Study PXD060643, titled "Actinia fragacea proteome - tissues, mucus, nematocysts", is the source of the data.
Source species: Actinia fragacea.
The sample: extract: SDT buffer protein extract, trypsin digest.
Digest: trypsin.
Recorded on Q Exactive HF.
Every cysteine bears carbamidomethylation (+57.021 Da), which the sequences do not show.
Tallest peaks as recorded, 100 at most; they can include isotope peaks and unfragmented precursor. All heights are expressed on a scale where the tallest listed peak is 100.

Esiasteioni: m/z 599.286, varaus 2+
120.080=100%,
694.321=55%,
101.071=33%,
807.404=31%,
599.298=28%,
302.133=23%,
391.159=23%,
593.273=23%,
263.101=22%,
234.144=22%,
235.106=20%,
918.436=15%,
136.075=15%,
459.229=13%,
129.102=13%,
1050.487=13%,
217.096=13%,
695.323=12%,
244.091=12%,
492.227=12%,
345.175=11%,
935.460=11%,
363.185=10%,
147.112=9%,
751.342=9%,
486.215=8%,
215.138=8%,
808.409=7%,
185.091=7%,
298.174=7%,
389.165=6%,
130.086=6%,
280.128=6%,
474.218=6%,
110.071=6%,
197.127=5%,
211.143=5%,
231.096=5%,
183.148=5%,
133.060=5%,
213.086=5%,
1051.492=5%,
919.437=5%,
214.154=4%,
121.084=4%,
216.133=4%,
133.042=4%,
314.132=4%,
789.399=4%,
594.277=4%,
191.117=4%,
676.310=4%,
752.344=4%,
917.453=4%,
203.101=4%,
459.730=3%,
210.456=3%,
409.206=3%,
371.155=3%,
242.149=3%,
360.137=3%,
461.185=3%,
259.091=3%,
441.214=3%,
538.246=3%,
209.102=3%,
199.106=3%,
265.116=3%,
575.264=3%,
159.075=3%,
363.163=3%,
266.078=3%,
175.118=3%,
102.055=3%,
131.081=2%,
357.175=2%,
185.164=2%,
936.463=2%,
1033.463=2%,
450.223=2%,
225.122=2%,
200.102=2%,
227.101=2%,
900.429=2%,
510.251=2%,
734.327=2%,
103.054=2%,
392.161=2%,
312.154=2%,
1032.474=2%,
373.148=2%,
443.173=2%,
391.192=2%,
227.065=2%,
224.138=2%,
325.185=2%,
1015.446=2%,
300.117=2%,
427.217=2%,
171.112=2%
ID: FDQLTTEESK
ID confidence: 0.99
Intensity explained: 72% | Bond coverage: 9 of 9 | Source protein: Reticulocalbin-3 (LOC116296008, A0A6P8HWS6) | Location: 64-73 | Measured neutral mass: 1196.557 Da | Cleavage: one end was not made by the enzyme | Stretches of unproven order: none
Labelled peaks: [(147.112, "y1"), (234.144, "y2"), (363.185, "y3"), (492.227, "y4"), (593.273, "y5"), (694.321, "y6"), (807.404, "y7"), (935.460, "y8"), (1050.487, "y9"), (263.101, "b2"), (391.159, "b3"), (129.102, "y1-18"), (130.086, "y1-17"), (216.133, "y2-18"), (345.175, "y3-18"), (474.218, "y4-18"), (575.264, "y5-18"), (676.310, "y6-18"), (789.399, "y7-18"), (917.453, "y8-18"), (918.436, "y8-17"), (459.229, "y8-18^2+"), (1032.474, "y9-18"), (1033.463, "y9-17"), (373.148, "b3-18"), (235.106, "a2"), (363.163, "a3"), (185.091, "internal-TT-18"), (197.127, "internal-LT-18"), (203.101, "internal-TT"), (213.086, "internal-TE-18"), (214.154, "internal-QL-28"), (215.138, "internal-LT"), (231.096, "internal-TE"), (242.149, "internal-QL"), (244.091, "internal-DQ"), (259.091, "internal-EE"), (357.175, "internal-DQL"), (360.137, "internal-TEE"), (461.185, "internal-TTEE"), (101.071, "Q immonium"), (102.055, "E immonium"), (120.080, "F immonium"), (121.084, "F immonium isotope"), (392.161, "b3 isotope"), (459.730, "y8-18^2+ isotope"), (594.277, "y5 isotope"), (695.323, "y6 isotope"), (808.409, "y7 isotope"), (919.437, "y8-17 isotope"), (936.463, "y8 isotope"), (1051.492, "y9 isotope")]